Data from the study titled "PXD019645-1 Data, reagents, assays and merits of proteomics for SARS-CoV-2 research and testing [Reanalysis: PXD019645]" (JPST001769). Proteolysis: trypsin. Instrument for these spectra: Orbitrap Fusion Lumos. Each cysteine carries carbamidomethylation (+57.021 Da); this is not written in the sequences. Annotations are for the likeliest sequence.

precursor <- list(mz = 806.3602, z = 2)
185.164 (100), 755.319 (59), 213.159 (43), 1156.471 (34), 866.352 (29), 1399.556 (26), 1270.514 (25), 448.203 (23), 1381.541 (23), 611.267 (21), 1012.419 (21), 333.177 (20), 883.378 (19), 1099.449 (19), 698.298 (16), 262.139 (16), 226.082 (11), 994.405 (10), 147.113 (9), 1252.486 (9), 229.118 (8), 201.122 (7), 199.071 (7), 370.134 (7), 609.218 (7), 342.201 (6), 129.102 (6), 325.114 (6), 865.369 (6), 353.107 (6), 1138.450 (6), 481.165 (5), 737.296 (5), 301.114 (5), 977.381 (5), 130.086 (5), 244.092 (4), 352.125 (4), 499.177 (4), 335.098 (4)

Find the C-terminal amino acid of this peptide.
Lysine, i.e. K.

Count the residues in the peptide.
It has 15 residues.

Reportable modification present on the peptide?
Negative.

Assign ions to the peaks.
y1 +K: 147.113
y2 +D: 262.139
y3 +A: 333.177
y4 +D: 448.203
y5 +Y: 611.267
y6 +S: 698.298
y7 +G: 755.319
y8 +Q: 883.378
y9 +E: 1012.419
y10 +S: 1099.449
y11 +G: 1156.471
y12 +N: 1270.514
y13 +E: 1399.556
b2 +IV: 213.159
b3 +E: 342.201
y1-H2O: 129.102
y1-NH3: 130.086
y8-H2O: 865.369
y8-NH3: 866.352
y9-H2O: 994.405
y13-H2O: 1381.541
a2: 185.164
int. VE-CO: 201.122
int. EN-H2O: 226.082
int. VE: 229.118
int. EN: 244.092
int. ENG: 301.114

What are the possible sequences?
1) IVENGSEQGSYDADK: 0.99

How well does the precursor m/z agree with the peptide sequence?
Calculated m/z: 806.3603; error: -0.1 ppm.

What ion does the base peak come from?
The identity of the m/z 185.164 peak is a2: the first 2 residues (IV), charge 1+, minus CO.